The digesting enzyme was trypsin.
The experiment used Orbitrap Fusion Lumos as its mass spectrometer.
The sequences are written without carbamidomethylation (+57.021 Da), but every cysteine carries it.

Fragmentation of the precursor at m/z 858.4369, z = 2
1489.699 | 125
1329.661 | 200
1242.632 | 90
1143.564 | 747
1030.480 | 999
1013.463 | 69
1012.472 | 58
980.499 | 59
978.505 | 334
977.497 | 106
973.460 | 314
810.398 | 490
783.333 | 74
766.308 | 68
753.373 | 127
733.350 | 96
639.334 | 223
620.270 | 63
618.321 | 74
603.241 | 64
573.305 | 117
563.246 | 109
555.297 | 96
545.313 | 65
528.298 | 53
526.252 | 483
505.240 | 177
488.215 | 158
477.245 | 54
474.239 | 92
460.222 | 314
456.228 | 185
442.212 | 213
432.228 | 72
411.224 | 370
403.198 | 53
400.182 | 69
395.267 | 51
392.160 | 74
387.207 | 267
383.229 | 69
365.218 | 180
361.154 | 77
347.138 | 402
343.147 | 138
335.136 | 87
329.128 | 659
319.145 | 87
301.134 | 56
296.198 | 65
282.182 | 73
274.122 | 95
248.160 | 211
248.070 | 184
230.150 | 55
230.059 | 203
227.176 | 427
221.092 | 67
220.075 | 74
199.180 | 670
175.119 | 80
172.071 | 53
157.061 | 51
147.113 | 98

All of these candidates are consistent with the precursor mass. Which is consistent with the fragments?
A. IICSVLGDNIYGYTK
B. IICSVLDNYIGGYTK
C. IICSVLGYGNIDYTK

The answer is IICSVLGYGNIDYTK, option C. b and y ions with a match: 13 for A, 12 for B and 17 for C.

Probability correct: 99%
Explained peaks: 1030.480 (y9) | 1143.564 (y10) | 199.180 (a2) | 329.128 (internal CSV-H2O) | 810.398 (y7) | 526.252 (y4) | 227.176 (b2) | 347.138 (internal CSV) | 411.224 (y3) | 460.222 (internal ICSV) | 973.460 (y8) | 387.207 (b3) | 639.334 (y5) | 248.160 (y2) | 230.059 (internal CS-H2O) | 1329.661 (y12) | 456.228 (b4-H2O) | 248.070 (internal CS) | 753.373 (y6) | 1489.699 (y13) | 573.305 (b5) | 147.113 (y1) | 555.297 (b5-H2O) | 274.122 (internal IC) | 474.239 (b4) | 1242.632 (y11) | 335.136 (internal YGN) | 361.154 (internal ICS) | 220.075 (internal CS-CO) | 1013.463 (y9-NH3) | 400.182 (internal GNID) | 221.092 (internal GY) | 545.313 (a5) | 1012.472 (y9-H2O) | 230.150 (y2-H2O) | 172.071 (internal GN)